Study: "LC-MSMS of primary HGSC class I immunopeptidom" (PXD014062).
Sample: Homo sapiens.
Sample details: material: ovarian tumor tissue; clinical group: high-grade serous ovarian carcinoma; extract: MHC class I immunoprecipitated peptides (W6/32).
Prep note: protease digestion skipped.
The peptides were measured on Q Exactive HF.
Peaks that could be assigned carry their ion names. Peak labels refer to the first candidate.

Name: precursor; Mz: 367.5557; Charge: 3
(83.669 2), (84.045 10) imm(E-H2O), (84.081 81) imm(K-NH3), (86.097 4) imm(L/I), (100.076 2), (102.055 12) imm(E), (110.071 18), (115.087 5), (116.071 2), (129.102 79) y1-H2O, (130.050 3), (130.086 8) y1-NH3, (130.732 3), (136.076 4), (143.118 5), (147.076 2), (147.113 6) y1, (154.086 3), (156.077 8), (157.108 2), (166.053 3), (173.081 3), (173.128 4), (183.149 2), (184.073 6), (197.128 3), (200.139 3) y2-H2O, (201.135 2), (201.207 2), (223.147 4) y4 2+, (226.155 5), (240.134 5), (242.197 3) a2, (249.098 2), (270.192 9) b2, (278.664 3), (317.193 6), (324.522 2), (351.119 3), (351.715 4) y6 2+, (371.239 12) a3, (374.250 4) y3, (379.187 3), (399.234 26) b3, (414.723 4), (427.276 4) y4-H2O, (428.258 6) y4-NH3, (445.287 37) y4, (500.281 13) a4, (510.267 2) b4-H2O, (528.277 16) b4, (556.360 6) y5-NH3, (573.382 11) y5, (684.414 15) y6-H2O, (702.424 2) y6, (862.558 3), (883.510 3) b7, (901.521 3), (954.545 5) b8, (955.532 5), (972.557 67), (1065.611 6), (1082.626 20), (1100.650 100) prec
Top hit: RLEEKARAK - 99%
Mods: none
Elemental formula: C46H85N17O14
Mass error: -0.8 ppm
Matched intensity: 68%